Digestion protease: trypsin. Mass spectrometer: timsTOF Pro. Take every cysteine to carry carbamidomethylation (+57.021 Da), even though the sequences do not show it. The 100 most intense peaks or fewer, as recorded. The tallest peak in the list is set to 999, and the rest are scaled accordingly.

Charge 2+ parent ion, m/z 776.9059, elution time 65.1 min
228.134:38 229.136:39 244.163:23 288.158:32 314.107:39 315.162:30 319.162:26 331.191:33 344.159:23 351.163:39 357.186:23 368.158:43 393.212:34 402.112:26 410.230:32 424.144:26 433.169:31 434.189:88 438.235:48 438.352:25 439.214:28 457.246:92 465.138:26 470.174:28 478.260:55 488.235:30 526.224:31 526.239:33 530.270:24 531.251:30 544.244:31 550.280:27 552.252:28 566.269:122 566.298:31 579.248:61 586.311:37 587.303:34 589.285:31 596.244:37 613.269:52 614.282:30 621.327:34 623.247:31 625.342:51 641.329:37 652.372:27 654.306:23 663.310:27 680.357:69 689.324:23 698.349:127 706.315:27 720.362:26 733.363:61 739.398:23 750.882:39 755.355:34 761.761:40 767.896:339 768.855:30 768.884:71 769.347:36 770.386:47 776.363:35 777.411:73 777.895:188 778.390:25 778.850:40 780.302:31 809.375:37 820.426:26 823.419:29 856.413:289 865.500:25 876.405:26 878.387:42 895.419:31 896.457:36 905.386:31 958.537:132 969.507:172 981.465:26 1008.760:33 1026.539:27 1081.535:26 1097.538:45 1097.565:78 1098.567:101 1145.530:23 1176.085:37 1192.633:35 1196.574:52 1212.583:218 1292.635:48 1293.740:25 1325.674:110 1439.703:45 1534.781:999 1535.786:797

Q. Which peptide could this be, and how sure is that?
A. QVIDQISAGYFSPK (confidence 99%)

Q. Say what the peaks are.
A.
p-H2O++	767.896
y8	856.413
y11	1212.583
y9	969.507
y6	698.349
y12	1325.674
y10 isotope	1098.567
y10	1097.565
b6-NH3	680.357
y4	478.260
b12-NH3	1292.635
b4-H2O	438.235
int GYF	368.158
b2	228.134
y5	641.329
y3	331.191
b5-H2O	566.298
b4-NH3	439.214
y2	244.163

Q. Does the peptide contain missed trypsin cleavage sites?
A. No missed sites.

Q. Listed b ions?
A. b2.

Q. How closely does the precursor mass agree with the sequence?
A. We calculate m/z 776.9039, so the error is +2.5 ppm.